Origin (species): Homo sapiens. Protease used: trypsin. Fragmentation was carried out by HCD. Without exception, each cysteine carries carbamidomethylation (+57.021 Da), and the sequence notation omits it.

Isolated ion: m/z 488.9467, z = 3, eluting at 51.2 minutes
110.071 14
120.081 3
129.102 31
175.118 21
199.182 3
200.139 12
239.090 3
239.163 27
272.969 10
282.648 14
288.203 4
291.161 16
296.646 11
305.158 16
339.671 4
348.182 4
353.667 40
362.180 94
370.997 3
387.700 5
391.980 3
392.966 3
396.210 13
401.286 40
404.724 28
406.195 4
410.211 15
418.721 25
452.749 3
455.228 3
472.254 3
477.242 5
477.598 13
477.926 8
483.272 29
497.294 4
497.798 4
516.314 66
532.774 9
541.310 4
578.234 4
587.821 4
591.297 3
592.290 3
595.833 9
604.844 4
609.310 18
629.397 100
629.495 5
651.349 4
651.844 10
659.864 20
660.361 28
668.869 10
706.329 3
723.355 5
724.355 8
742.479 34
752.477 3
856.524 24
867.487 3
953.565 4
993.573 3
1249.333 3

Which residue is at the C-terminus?
Arginine (R)

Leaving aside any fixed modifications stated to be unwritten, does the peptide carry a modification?
None.

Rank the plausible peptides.
KQQSHNILDLLR, 99%

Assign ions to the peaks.
110.071 immonium H, 120.081 b2-H2O²⁺, 175.118 y1, 288.203 y2, 296.646 b5-NH3²⁺, 305.158 b5²⁺, 353.667 b6-NH3²⁺, 362.180 b6²⁺, 401.286 y3, 410.211 b7-NH3²⁺, 418.721 b7²⁺, 455.228 b4-NH3, 472.254 b4, 483.272 p-NH3³⁺, 497.294 y8²⁺, 497.798 y8²⁺ isotope, 516.314 y4, 532.774 b9²⁺, 591.297 b5-H2O, 595.833 y10-H2O²⁺, 604.844 y10²⁺, 609.310 b5, 629.397 y5, 659.864 y11-H2O²⁺, 660.361 y11-NH3²⁺, 668.869 y11²⁺, 706.329 b6-NH3, 723.355 b6, 742.479 y6, 856.524 y7, 993.573 y8

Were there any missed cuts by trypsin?
1 missed, following K1.

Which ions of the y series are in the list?
y1, y2, y3, y4, y5, y6, y7, y8, y10 and y11.